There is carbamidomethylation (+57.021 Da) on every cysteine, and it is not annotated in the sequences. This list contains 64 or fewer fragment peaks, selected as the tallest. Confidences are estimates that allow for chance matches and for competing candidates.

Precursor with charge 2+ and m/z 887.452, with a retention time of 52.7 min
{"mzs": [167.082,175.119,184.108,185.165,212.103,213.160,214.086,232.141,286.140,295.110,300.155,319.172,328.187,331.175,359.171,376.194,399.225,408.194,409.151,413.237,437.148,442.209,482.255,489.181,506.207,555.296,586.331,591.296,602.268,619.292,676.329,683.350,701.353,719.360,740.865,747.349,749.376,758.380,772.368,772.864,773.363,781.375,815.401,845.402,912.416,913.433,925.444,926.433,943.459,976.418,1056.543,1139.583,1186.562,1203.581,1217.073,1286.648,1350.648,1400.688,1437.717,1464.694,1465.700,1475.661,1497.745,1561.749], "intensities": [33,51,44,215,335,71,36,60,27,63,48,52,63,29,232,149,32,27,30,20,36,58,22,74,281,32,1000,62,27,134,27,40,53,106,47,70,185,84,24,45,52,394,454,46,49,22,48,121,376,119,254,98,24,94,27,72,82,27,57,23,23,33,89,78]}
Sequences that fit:
1) VIPNFM(ox)IQGGDPLGSGR 99%
Elemental formula: C77H124N22O24S; Calculated monoisotopic mass: 1772.8880 Da; Precursor neutral mass: 1772.889 Da
Peak assignments: [(175.119, "y1"), (232.141, "y2"), (319.172, "y3"), (376.194, "y4"), (586.331, "y6"), (701.353, "y7"), (758.380, "y8"), (815.401, "y9"), (943.459, "y10"), (1056.543, "y11"), (1203.581, "y12"), (1350.648, "y13"), (1464.694, "y14"), (1561.749, "y15"), (781.375, "y15²⁺"), (213.160, "b2"), (359.171, "y4-NH3"), (683.350, "y7-H2O"), (925.444, "y10-H2O"), (926.433, "y10-NH3"), (1139.583, "y12-CH4SO"), (1186.562, "y12-NH3"), (1286.648, "y13-CH4SO"), (1400.688, "y14-CH4SO"), (1497.745, "y15-CH4SO"), (749.376, "y15-CH4SO²⁺"), (772.368, "y15-H2O²⁺"), (772.864, "y15-NH3²⁺"), (1437.717, "b14-H2O"), (185.165, "a2"), (184.108, "internal-PN-CO"), (212.103, "internal-PN"), (295.110, "internal-FM(ox)"), (408.194, "internal-FM(ox)I"), (506.207, "internal-PNFM(ox)"), (619.292, "internal-PNFM(ox)I"), (747.349, "internal-PNFM(ox)IQ"), (773.363, "y15-NH3²⁺ iso1"), (1465.700, "y14 iso1")]

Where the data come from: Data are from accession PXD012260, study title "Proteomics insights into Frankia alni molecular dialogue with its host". Sampled organism(s): Frankia alni ACN14a. Sample conditions: strain: ACN14a. The protease used was trypsin. The data come from Q Exactive.